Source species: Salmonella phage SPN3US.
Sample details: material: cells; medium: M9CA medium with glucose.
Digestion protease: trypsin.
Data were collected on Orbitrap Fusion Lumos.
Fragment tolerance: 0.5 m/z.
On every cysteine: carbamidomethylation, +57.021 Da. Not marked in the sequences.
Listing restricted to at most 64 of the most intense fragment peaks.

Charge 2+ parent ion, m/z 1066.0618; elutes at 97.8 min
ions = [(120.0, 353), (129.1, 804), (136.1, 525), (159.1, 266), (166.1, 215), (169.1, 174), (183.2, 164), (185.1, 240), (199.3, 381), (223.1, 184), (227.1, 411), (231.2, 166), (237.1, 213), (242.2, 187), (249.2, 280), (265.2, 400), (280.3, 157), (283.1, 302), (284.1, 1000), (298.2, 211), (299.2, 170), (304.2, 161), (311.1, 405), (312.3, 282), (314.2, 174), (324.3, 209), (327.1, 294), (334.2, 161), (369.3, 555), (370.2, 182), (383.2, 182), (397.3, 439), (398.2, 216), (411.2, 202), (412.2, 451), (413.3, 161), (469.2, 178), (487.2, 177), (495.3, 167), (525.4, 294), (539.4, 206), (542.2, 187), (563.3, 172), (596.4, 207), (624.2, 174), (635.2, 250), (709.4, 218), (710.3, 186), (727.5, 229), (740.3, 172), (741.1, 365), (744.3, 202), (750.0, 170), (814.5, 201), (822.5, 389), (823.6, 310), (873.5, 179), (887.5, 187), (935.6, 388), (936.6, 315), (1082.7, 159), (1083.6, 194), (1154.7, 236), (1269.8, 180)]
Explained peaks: 166.1 (y1) | 223.1 (y2) | 324.3 (y3) | 487.2 (y4) | 227.1 (b2) | 284.1 (b3) | 397.3 (b4) | 525.4 (b5) | 822.5 (b8) | 935.6 (b9) | 1082.7 (b10) | 469.2 (y4-H2O) | 199.3 (a2) | 120.0 (F immonium) | 136.1 (Y immonium)
Matches:
1. ILGLKPTVIFADQTM(ox)YTGF, 0.99
Precursor error: +0.9 ppm; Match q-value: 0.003; Neutral mass: 2130.109 Da; Cleavage: one end was not made by the enzyme